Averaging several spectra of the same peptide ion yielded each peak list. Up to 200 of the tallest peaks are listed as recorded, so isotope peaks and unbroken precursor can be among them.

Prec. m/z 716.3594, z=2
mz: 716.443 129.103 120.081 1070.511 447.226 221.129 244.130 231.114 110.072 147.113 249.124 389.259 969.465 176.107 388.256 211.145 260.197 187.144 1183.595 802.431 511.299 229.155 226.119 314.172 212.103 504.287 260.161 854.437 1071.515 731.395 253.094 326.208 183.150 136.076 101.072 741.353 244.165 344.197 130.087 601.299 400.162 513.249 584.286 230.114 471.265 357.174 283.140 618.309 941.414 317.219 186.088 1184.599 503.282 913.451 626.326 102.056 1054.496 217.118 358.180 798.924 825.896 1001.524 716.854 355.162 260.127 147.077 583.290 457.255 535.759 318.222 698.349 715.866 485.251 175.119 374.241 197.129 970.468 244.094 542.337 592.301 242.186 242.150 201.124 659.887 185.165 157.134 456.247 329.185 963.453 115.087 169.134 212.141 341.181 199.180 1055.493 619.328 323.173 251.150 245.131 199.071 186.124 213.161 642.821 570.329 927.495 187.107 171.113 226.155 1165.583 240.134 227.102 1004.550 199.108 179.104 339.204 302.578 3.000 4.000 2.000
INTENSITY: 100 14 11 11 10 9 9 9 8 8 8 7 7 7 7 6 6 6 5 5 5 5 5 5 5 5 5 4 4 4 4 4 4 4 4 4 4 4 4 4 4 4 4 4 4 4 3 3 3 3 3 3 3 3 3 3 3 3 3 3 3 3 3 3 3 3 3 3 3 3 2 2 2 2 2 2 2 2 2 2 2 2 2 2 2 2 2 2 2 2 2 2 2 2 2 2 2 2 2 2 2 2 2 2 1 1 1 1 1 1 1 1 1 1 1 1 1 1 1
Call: FTLTDLDDHNLK 0.99
Elemental formula: C63H98N16O22 | Matched intensity: 28% | Cleavages seen: 11 of 11 | Residues the ladder does not order: none
What each peak is: 110.072: imm. H, 120.081: imm. F, 129.103: y1-H2O, 130.087: y1-NH3, 147.113: y1, 221.129: a2, 231.114: b2-H2O, 242.186: y2-H2O, 249.124: b2, 260.197: y2, 344.197: b3-H2O, 374.241: y3, 511.299: y4, 535.759: y9^2, 592.301: y10^2, 626.326: y5, 642.821: y11^2, 741.353: y6, 854.437: y7, 969.465: y8, 970.468: y8 13C, 1070.511: y9, 1071.515: y9 13C, 1165.583: y10-H2O, 1183.595: y10, 1184.599: y10 13C

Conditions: Source organism: Escherichia coli. Ion dissociation was performed by HCD.